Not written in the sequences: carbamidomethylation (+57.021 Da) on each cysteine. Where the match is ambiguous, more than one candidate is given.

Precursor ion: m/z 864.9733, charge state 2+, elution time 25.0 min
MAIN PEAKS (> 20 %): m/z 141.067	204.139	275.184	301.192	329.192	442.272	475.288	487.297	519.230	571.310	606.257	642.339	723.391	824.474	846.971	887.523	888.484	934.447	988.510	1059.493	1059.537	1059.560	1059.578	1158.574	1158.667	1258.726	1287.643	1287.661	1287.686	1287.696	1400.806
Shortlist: {"VGTAIEVATPVSETVAGK": 0.90}
Mods: none; Formula: C75H129N19O27; Monoisotopic mass: 1727.9305 Da; Bonds covered: 9 of 17; Residues the ladder does not order: V1-A4, P10-E13, T14-V15, G17-K18
Matched peaks:
mz,ion
1158.67,y12
824.47,b9-H2O
887.52,y9
1287.69,y13
329.19,b4
1059.56,y11
723.39,b8-H2O
204.14,y2
301.19,a4
988.51,y10
275.18,y3
442.27,b5
571.31,b6
1400.81,y14
475.29,y5

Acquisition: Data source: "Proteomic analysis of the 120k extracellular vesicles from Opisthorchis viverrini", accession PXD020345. Sample: Opisthorchis viverrini. The sample: material: 120k extracellular vesicles from adult worm excretory/secretory products; medium: RPMI 1640 with 1% glucose; extract: intravesicular cargo proteins (sonication release); fraction: gel slice 2. Proteolysis: trypsin. The instrument was TripleTOF 6600.